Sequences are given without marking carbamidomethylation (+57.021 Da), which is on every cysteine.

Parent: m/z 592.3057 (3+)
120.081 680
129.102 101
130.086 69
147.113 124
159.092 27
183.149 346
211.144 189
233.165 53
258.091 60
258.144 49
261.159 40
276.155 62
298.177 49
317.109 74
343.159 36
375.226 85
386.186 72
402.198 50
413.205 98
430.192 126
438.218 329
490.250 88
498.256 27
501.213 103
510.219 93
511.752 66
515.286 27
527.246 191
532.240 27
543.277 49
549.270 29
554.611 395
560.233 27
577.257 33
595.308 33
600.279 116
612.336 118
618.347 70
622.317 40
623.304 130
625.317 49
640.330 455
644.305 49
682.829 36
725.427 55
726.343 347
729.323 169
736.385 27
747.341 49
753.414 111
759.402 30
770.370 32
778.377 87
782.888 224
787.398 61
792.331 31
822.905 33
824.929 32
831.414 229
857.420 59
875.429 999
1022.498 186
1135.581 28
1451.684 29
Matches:
1. IPLSDNLFPCKDVEK | 99%
PTMs: only the fixed ones | Monoisotopic mass: 1773.8971 Da | Precursor mass error: -1.0 ppm | Matched intensity: 90% | Bonds covered: 14 of 14 | Neutral mass: 1773.895 Da | Residues whose order the peaks leave open: none
Assigned peaks:
ion	m/z
y7	875.43
F immonium	120.08
b6	640.33
y14+++	554.61
y12++	726.34
a2	183.15
y7++	438.22
y14++	831.41
y13++	782.89
PLSDN internal	527.25
b2	211.14
y8	1022.50
PCKDVE internal	729.32
b6-NH3	623.30
LSDN internal	430.19
y1	147.11
a6	612.34
PCKDV internal	600.28
b7	753.41
PCKD internal	501.21
y1-H2O	129.10
PLSD internal	413.21
y4	490.25
y6	778.38
y3	375.23
SDN internal	317.11
PCK internal	386.19
y5	618.35
y1-NH3	130.09
y8++	511.75
y2	276.16
PC internal	258.09
y7-H2O	857.42
LF-CO internal	233.17
y10++	625.32
y2-H2O	258.14
PLS internal	298.18
b6-H2O	622.32
LF internal	261.16
y11++	682.83
DNL internal	343.16
y14-NH3++	822.91
y12	1451.68
y9	1135.58
b7-NH3	736.39

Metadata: Conditions of this sample: run type: standard. Fragmentation type: HCD. The sample consists of synthetic peptides.